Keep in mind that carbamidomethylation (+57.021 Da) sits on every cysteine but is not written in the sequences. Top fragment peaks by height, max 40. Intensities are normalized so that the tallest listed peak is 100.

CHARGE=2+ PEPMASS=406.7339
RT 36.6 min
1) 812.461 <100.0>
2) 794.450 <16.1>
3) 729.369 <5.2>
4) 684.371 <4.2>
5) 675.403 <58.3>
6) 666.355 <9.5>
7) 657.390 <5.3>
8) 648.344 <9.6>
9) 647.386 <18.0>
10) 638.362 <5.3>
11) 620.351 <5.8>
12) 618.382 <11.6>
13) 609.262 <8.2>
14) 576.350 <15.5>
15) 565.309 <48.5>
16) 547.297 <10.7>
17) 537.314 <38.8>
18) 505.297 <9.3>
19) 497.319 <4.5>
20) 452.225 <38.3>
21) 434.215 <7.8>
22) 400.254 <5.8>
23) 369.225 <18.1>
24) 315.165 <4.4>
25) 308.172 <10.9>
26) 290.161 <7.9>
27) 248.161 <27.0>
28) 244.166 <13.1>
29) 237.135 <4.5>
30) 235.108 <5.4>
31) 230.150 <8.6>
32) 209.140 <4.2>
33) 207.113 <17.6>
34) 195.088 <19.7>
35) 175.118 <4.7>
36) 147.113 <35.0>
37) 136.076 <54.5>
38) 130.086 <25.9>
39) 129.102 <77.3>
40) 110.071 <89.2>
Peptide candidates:
* HGLSGLTK, probability 99%
Formula: C35H61N11O11
Calculated mass: 811.4552 Da
Precursor mass error: -2.4 ppm
Matched intensity: 77%
Cleavages seen: 6 of 7
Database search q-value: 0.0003
Residues the ladder does not order: S4-G5
Annotated peaks:
1) 812.461 <100.0> "precursor"
2) 794.450 <16.1> "?"
3) 729.369 <5.2> "?"
4) 684.371 <4.2> "?"
5) 675.403 <58.3> "y7"
6) 666.355 <9.5> "b7"
7) 657.390 <5.3> "y7-H2O"
8) 648.344 <9.6> "b7-H2O"
9) 647.386 <18.0> "?"
10) 638.362 <5.3> "a7"
11) 620.351 <5.8> "?"
12) 618.382 <11.6> "y6"
13) 609.262 <8.2> "?"
14) 576.350 <15.5> "?"
15) 565.309 <48.5> "b6"
16) 547.297 <10.7> "b6-H2O"
17) 537.314 <38.8> "a6"
18) 505.297 <9.3> "y5"
19) 497.319 <4.5> "?"
20) 452.225 <38.3> "b5"
21) 434.215 <7.8> "b5-H2O"
22) 400.254 <5.8> "y4-H2O"
23) 369.225 <18.1> "?"
24) 315.165 <4.4> "internal-GLSG"
25) 308.172 <10.9> "b3"
26) 290.161 <7.9> "b3-H2O"
27) 248.161 <27.0> "y2"
28) 244.166 <13.1> "?"
29) 237.135 <4.5> "?"
30) 235.108 <5.4> "?"
31) 230.150 <8.6> "y2-H2O"
32) 209.140 <4.2> "?"
33) 207.113 <17.6> "?"
34) 195.088 <19.7> "b2"
35) 175.118 <4.7> "?"
36) 147.113 <35.0> "y1"
37) 136.076 <54.5> "?"
38) 130.086 <25.9> "y1-NH3"
39) 129.102 <77.3> "y1-H2O"
40) 110.071 <89.2> "H immonium"

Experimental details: The digestion used trypsin. The data come from Orbitrap Exploris 480.